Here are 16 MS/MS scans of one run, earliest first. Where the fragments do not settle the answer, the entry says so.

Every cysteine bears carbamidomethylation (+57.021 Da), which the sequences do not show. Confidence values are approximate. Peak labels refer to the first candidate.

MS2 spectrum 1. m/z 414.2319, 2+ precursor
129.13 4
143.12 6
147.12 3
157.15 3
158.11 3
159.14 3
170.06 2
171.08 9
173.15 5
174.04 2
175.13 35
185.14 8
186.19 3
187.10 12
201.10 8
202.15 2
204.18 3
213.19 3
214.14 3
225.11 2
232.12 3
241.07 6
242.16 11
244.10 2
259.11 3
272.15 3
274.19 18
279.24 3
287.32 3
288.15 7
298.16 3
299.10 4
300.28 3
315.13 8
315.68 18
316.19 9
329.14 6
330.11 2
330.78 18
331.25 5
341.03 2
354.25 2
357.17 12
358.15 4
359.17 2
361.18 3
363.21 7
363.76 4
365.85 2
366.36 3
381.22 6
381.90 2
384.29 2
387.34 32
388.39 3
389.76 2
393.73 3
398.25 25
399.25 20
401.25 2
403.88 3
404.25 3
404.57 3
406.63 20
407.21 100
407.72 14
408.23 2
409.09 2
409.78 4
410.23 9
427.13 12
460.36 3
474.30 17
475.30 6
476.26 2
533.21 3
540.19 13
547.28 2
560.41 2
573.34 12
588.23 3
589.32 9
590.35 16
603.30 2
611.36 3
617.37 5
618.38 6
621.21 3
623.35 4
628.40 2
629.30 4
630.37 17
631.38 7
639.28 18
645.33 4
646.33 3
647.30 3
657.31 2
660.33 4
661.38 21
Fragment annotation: none made
Leading candidate: no peptide assigned

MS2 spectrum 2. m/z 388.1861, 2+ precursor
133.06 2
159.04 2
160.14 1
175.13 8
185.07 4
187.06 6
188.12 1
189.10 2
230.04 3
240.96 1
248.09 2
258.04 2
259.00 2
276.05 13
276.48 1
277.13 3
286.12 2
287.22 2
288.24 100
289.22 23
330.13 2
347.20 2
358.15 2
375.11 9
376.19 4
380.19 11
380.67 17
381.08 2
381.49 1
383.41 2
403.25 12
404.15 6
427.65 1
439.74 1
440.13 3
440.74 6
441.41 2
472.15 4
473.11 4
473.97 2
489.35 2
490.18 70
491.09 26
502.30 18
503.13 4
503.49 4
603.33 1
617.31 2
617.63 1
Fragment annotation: none made
Leading candidate: unidentified

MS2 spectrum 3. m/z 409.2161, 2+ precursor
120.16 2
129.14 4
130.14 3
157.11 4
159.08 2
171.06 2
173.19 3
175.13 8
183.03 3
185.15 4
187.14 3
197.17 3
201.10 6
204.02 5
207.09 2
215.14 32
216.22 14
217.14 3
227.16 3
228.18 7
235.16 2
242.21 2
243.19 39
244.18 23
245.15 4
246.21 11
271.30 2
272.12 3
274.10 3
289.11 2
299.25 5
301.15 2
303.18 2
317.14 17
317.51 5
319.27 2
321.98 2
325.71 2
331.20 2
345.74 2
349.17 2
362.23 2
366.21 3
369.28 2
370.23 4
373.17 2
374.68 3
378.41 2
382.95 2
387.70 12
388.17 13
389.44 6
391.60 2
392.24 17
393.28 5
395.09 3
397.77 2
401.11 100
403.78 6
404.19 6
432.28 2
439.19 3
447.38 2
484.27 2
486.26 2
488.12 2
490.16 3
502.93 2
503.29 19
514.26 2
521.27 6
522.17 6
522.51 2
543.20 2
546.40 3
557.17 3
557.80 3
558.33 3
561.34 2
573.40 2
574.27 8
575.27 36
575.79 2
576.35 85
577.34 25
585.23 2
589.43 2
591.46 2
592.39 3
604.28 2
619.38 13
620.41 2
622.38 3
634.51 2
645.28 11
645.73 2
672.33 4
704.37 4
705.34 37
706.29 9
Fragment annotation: none made
Leading candidate: no confident match

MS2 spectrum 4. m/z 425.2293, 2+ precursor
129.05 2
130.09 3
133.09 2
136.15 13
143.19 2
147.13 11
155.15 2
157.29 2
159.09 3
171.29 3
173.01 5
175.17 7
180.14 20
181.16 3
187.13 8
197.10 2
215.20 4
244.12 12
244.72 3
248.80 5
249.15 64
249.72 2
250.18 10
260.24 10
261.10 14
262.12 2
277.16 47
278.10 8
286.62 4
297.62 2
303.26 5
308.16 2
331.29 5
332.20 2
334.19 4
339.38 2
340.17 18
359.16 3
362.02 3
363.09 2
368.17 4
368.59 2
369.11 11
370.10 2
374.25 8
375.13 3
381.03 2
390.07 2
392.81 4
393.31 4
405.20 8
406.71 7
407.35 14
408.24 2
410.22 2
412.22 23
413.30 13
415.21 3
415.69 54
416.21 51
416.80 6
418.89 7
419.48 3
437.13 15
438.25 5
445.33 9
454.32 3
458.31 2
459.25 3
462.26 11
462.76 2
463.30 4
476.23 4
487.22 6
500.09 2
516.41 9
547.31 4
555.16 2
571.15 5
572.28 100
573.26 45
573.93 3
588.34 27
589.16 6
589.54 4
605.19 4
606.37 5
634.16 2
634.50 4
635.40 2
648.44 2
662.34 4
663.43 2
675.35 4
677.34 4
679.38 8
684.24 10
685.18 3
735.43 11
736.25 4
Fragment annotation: {"136.15": "Imm-Y", "175.17": "y1", "303.26": "y2", "334.19": "b3", "340.17": "y6(2+)", "374.25": "y3", "375.13": "y3 13C", "405.20": "b4", "416.21": "precursor-18(2+)", "445.33": "y4", "476.23": "b5", "516.41": "y5", "547.31": "b6", "675.35": "b7", "679.38": "y6"}
Leading candidate: GLYAAAQR [0.75]

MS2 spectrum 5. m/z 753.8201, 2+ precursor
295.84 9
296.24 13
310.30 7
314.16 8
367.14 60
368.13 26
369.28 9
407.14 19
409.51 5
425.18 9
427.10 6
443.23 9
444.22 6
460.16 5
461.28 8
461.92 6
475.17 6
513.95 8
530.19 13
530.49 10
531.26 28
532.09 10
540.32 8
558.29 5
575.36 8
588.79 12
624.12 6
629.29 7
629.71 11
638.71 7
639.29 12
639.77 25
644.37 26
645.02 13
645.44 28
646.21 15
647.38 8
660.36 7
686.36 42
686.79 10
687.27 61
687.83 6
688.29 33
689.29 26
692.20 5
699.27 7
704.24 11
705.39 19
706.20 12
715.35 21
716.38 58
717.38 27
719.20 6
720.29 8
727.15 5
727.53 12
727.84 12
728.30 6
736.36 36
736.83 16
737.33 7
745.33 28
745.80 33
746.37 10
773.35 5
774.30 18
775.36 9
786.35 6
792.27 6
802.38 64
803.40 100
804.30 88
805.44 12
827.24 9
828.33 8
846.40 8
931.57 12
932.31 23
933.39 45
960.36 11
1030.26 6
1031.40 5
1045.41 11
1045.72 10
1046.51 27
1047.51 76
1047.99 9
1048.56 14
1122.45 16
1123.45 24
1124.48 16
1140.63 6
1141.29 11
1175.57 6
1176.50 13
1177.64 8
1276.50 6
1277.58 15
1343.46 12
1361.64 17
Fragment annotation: none made
Leading candidate: no confident match

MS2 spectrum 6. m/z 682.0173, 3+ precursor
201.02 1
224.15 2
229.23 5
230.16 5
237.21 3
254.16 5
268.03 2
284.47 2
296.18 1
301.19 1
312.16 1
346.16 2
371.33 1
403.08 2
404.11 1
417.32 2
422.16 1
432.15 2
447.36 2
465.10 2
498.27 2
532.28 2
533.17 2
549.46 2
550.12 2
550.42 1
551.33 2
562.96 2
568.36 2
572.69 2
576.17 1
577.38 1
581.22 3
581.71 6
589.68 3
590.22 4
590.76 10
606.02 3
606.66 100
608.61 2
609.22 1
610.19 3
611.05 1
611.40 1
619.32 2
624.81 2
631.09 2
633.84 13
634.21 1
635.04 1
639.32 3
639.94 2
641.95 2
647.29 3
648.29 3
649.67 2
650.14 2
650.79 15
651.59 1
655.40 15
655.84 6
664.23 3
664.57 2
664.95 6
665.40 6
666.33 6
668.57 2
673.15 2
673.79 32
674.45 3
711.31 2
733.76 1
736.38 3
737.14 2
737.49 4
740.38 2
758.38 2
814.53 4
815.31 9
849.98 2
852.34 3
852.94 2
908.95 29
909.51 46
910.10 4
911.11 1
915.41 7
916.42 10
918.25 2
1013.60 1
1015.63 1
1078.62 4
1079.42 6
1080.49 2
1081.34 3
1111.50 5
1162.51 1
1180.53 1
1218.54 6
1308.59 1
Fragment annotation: none made
Leading candidate: not identified

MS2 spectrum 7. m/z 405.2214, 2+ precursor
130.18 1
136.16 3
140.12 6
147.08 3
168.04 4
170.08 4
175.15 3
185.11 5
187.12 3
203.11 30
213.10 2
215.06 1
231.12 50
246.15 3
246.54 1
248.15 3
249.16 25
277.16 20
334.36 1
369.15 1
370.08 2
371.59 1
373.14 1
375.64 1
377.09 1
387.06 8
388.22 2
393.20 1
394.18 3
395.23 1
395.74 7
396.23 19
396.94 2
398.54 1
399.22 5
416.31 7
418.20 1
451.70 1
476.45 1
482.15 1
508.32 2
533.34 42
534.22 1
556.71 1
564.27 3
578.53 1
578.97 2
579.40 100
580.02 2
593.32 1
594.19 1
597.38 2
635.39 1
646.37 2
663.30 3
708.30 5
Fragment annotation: {"136.16": "Imm-Y", "147.08": "y1", "203.11": "a2", "213.10": "b2-18", "231.12": "b2", "246.15": "y2", "394.18": "b3", "396.23": "precursor-18(2+)", "399.22": "y4-17", "416.31": "y4", "564.27": "b5", "579.40": "y5", "663.30": "b6", "708.30": "y6"}
Leading candidate: TEYGIVK [0.80]

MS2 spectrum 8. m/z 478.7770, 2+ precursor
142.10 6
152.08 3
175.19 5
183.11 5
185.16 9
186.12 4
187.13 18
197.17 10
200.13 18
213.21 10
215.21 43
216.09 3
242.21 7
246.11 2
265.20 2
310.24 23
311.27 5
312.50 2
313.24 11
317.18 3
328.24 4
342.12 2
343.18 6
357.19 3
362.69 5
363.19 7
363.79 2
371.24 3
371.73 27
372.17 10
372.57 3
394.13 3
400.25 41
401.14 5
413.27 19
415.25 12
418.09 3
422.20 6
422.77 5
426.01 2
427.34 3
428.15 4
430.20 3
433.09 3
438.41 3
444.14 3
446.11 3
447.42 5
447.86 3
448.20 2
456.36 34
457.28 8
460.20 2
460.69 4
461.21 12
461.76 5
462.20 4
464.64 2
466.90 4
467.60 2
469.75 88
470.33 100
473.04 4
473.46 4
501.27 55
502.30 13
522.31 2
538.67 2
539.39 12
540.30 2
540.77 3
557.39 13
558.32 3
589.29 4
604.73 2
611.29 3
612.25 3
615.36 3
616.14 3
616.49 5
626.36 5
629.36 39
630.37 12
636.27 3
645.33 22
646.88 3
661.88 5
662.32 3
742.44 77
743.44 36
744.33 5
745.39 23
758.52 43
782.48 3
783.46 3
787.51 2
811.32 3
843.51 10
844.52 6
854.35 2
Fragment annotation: {"175.19": "y1", "187.13": "a2", "197.17": "b2-18", "215.21": "b2", "310.24": "b3-18", "328.24": "b3", "371.73": "y6(2+)", "400.25": "y3", "401.14": "y3 13C", "413.27": "y7-18(2+)", "456.36": "b4", "457.28": "b4 13C", "469.75": "precursor-18(2+)", "501.27": "y4", "502.30": "y4 13C", "539.39": "b5-18", "557.39": "b5", "558.32": "b5 13C", "629.36": "y5", "630.37": "y5 13C", "742.44": "y6", "743.44": "y6 13C", "782.48": "b7", "843.51": "y7", "844.52": "y7 13C"}
Leading candidate: ITLQTPQR [0.90]
PTMs: none; Intensity explained: 55%

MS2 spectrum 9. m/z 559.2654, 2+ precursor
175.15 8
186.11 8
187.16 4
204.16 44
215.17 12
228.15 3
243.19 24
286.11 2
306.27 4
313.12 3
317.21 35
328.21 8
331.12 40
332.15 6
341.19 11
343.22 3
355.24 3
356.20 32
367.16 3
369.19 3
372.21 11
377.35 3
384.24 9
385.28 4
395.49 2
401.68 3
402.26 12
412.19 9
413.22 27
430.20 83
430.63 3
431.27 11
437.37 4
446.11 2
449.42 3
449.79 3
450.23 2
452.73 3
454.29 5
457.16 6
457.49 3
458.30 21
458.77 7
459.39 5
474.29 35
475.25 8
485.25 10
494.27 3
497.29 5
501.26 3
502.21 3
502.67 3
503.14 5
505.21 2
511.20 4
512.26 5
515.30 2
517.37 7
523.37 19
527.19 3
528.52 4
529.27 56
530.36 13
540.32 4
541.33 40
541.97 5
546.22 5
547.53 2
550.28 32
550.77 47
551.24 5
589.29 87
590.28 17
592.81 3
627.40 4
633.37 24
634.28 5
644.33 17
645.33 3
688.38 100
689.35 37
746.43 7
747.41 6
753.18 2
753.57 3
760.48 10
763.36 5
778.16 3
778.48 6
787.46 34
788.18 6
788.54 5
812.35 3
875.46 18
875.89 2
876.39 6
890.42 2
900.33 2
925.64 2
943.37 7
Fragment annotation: {"306.27": "y2", "313.12": "b3-18", "331.12": "b3", "377.35": "y3", "402.26": "a4", "412.19": "b4-18", "413.22": "b4-17", "430.20": "b4", "458.30": "y8(2+)", "474.29": "y4", "475.25": "y4 13C", "512.26": "b5-17", "529.27": "b5", "530.36": "b5 13C", "550.28": "precursor-18(2+)", "589.29": "y5", "590.28": "y5 13C", "644.33": "b6", "645.33": "b6 13C", "688.38": "y6", "689.35": "y6 13C", "787.46": "y7", "812.35": "b8", "943.37": "b9"}
Leading candidate: SDQVVDPAMR [0.99]
PTMs: none; Intensity explained: 52%

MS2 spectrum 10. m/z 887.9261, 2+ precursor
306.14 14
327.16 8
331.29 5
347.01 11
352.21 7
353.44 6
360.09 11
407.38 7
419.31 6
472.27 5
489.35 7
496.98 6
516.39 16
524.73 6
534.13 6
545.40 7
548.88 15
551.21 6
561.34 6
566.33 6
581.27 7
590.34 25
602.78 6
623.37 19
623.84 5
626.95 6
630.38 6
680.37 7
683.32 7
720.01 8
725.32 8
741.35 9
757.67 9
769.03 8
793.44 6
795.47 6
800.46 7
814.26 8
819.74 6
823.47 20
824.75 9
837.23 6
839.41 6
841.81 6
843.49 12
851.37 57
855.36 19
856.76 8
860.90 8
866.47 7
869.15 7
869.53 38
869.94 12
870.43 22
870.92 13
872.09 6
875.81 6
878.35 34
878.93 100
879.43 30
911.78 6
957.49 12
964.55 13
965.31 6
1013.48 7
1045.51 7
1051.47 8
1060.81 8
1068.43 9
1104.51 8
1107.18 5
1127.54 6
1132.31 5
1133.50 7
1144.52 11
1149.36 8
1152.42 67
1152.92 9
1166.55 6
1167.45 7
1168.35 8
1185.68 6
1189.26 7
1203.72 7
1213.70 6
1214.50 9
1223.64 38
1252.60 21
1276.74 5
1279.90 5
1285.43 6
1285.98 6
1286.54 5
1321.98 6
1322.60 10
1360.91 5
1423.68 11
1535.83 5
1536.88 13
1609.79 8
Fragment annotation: none made
Leading candidate: no confident match

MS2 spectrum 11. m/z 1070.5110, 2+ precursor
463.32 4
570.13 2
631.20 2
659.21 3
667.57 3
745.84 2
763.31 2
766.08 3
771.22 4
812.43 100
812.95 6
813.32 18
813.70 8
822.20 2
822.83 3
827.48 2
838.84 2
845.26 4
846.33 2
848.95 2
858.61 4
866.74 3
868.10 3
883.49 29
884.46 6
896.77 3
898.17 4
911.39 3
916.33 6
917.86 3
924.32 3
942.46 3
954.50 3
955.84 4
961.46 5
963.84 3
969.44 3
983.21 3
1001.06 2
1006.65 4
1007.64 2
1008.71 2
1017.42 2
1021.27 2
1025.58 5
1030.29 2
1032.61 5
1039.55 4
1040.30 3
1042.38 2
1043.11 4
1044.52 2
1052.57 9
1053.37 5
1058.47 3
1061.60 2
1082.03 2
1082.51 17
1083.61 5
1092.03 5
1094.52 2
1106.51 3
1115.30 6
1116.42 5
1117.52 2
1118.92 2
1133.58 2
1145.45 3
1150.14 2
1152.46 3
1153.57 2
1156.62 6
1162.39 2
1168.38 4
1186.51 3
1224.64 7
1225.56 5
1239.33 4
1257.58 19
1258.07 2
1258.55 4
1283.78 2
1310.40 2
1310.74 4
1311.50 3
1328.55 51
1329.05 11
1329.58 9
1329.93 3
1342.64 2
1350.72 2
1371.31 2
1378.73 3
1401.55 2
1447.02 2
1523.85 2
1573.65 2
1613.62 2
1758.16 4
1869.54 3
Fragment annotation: none made
Leading candidate: no peptide assigned

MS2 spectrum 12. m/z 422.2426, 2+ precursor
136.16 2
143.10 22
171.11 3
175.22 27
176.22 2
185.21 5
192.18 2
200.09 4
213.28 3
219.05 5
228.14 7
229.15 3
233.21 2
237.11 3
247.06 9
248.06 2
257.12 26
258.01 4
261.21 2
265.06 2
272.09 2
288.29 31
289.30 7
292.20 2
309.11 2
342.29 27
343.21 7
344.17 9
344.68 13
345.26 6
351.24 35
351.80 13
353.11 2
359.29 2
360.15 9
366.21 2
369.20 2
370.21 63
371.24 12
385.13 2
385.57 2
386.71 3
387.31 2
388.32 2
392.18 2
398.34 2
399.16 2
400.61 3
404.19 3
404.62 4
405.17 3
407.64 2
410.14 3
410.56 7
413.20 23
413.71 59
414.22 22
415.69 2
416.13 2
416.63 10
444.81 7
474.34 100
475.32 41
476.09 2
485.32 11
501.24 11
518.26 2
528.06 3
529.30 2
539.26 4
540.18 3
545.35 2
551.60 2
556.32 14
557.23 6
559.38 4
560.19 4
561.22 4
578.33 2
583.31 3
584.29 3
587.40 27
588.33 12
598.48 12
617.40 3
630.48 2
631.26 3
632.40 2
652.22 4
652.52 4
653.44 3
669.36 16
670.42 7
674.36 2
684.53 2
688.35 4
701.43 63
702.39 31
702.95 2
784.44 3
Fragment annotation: {"143.10": "b2", "175.22": "y1", "257.12": "b3", "288.29": "y2", "342.29": "a4", "351.24": "y5(2+)", "370.21": "b4", "371.24": "b4 13C", "413.20": "precursor-18(2+)", "474.34": "y3", "475.32": "y3 13C", "539.26": "b5-17", "556.32": "b5", "557.23": "b5 13C", "587.40": "y4", "588.33": "y4 13C", "669.36": "b6", "670.42": "b6 13C", "701.43": "y5", "702.39": "y5 13C"}
Leading candidate: AANLWLR [0.90]
PTMs: none; Intensity explained: 60%

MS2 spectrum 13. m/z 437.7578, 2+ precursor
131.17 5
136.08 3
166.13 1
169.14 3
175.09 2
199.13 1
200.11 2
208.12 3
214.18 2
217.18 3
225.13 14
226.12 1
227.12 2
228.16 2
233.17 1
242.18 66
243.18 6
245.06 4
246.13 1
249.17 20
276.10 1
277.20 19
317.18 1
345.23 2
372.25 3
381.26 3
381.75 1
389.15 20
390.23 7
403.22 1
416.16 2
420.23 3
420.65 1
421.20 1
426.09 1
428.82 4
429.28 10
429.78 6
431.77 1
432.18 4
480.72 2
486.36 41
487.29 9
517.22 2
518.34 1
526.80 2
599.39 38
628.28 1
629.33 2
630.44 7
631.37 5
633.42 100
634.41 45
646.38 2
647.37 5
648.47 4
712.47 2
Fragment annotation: {"214.18": "a2", "225.13": "b2-17", "242.18": "b2", "381.26": "y6(2+)", "389.15": "y3 or b3", "428.82": "precursor-18(2+)", "486.36": "y4", "487.29": "y4 13C", "599.39": "b5", "633.42": "y5", "634.41": "y5 13C"}
Leading candidate: LQFPLTR [0.85]
PTMs: none; Intensity explained: 68%

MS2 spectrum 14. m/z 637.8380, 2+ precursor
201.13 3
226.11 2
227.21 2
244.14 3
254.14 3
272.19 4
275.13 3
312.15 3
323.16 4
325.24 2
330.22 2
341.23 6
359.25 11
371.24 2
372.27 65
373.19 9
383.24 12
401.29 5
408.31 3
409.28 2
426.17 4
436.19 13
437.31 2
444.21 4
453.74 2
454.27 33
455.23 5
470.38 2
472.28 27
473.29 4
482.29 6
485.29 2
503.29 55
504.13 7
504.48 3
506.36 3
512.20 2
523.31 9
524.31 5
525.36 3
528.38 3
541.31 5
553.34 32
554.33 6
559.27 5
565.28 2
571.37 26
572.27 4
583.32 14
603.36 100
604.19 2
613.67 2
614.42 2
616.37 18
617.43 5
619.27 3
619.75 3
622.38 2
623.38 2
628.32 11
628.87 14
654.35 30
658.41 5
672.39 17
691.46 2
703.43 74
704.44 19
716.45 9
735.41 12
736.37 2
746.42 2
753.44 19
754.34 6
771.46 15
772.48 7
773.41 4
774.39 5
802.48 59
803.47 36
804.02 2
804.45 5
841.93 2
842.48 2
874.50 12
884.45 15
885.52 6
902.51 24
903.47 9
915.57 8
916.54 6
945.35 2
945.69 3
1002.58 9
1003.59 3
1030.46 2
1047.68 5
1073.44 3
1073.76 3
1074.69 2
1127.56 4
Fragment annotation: {"244.14": "a3", "254.14": "b3-18", "272.19": "b3", "275.13": "y3", "341.23": "b4-18", "359.25": "b4", "372.27": "y4", "373.19": "y4 13C", "444.21": "a5", "454.27": "b5-18", "455.23": "b5-18 13C", "472.28": "b5", "473.29": "b5 13C", "485.29": "y5-18", "503.29": "y5", "504.13": "y5 13C", "553.34": "b6-18", "554.33": "b6-18 13C", "571.37": "b6", "572.27": "b6 13C", "616.37": "y6", "617.43": "y6 13C", "628.32": "precursor-18(2+)", "658.41": "b7", "703.43": "y7", "704.44": "y7 13C", "753.44": "b8-18", "754.34": "b8-18 13C", "771.46": "b8", "772.48": "b8 13C", "802.48": "y8", "803.47": "y8 13C", "874.50": "a9", "884.45": "b9-18", "885.52": "b9-18 13C", "902.51": "b9", "903.47": "b9 13C", "915.57": "y9", "916.54": "y9 13C", "1002.58": "y10", "1003.59": "y10 13C", "1127.56": "b12"}
Leading candidate: EAASLVSLMPGAK with an M+1 precursor [0.90]
PTMs: none; Intensity explained: 65%

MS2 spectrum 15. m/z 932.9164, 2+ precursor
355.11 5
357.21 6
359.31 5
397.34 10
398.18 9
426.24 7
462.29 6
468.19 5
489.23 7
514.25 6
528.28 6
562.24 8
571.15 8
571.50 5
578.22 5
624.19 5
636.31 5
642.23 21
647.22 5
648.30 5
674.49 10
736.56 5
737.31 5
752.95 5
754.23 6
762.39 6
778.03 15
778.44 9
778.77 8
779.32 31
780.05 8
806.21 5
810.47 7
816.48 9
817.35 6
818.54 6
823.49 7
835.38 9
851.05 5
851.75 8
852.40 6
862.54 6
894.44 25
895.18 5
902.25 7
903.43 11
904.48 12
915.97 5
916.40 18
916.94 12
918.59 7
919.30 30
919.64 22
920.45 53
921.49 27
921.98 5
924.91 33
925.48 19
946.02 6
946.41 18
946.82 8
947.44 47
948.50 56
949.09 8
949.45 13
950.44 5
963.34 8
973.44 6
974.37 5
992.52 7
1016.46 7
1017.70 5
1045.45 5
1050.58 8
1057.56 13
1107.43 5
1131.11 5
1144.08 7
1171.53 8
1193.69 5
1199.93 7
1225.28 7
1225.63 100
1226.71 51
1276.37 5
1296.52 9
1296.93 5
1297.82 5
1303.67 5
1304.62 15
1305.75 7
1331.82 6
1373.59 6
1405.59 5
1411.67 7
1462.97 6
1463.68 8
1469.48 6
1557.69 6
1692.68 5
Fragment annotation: none made
Leading candidate: no confident match

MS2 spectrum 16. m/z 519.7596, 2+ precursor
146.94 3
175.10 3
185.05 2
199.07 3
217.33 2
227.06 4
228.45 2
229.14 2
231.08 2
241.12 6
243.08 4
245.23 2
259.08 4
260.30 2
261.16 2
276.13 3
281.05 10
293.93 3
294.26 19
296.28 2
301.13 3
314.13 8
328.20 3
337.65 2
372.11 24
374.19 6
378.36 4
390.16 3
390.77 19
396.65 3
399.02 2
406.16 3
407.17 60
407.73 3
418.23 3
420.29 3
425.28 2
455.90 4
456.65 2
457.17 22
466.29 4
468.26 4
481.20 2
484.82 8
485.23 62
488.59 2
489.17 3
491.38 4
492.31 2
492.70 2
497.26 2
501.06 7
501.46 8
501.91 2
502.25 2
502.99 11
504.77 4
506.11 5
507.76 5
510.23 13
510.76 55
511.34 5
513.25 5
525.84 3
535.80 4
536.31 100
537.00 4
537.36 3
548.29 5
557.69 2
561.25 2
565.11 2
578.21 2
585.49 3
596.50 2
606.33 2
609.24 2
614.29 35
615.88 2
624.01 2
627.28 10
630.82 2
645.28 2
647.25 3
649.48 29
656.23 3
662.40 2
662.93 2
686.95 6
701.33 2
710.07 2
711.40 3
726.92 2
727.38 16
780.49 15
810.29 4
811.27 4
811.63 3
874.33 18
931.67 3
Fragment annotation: {"231.08": "a2", "241.12": "b2-18", "259.08": "b2", "294.26": "y2", "372.11": "b3-18", "390.16": "b3", "390.77": "y6(2+)", "407.17": "y3", "485.23": "b4-18", "502.99": "b4", "510.76": "precursor-18(2+)", "536.31": "y4", "614.29": "b5-18", "649.48": "y5", "727.38": "b6-18", "780.49": "y6", "874.33": "b7-18"}
Leading candidate: EEMLELFK [0.95]
PTMs: none; Intensity explained: 61%

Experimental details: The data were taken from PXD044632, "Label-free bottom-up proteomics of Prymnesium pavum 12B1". Organism(s): Prymnesium parvum. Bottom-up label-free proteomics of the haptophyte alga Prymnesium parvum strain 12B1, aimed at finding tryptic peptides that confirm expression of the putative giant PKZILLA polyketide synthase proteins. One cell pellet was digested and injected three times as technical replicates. Experimental condition: strain: 12B1; material: lyophilized cell pellet; extract: tryptic peptides (urea/SDS lysate). Protein digestion was performed with trypsin. MS2 spectra: CID, acquired on Orbitrap Fusion. The fragment scans are low resolution (about ±0.5 m/z).